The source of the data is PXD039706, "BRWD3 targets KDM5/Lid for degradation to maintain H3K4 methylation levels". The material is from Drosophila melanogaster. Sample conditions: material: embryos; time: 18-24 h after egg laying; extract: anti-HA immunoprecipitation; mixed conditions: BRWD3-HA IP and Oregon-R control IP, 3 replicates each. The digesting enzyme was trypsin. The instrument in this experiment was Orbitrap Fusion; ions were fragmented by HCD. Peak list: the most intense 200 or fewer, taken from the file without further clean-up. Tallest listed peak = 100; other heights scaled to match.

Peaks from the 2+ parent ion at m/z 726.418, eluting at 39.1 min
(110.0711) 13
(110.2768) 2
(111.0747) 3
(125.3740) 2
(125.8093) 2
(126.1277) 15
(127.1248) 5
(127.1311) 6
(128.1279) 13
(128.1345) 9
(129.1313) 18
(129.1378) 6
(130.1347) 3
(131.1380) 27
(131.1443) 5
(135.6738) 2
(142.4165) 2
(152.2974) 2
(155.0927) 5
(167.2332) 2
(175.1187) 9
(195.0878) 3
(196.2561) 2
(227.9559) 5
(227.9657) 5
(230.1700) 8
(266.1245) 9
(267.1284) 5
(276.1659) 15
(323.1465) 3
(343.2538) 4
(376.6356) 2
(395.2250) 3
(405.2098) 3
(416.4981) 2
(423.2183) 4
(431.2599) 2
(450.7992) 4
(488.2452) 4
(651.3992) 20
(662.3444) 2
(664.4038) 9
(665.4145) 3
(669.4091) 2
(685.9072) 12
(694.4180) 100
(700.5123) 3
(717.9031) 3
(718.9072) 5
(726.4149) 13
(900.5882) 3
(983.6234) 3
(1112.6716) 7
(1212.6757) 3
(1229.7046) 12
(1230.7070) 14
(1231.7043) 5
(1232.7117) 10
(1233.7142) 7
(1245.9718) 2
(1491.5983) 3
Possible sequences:
1. (+229.16)-LK(+229.16)AEM(+15.99)ETR (fairly high)
Mods: a TMT 6/10/11-plex tag on the N-terminus, a TMT 6/10/11-plex tag on K2 and oxidation on M5; Molecular formula: C56[13C]8H112N14[15N]2O19S; Matched intensity: 60%; From protein: Myosin heavy chain 95F (jar, Q01989); Residues: 955-962; Order not shown by the fragments: A3-E4
Peak annotations: 694.4180 precursor-CH4SO 2+ | 131.1380 reporter ion | 129.1313 reporter ion | 126.1277 reporter ion | 276.1659 y2 | 128.1279 reporter ion | 726.4149 precursor 2+ | 128.1345 reporter ion | 175.1187 y1 | 230.1700 whole tag | 1112.6716 b6-CH4SO | 127.1311 reporter ion | 129.1378 reporter ion | 131.1443 reporter ion | 127.1248 reporter ion | 450.7992 b4 2+ | 343.2538 b1 | 488.2452 y4-CH4SO | 130.1347 reporter ion | 405.2098 y3 | 983.6234 b5-CH4SO | 717.9031 precursor-NH3 2+ | 700.5123 b2 | 900.5882 b4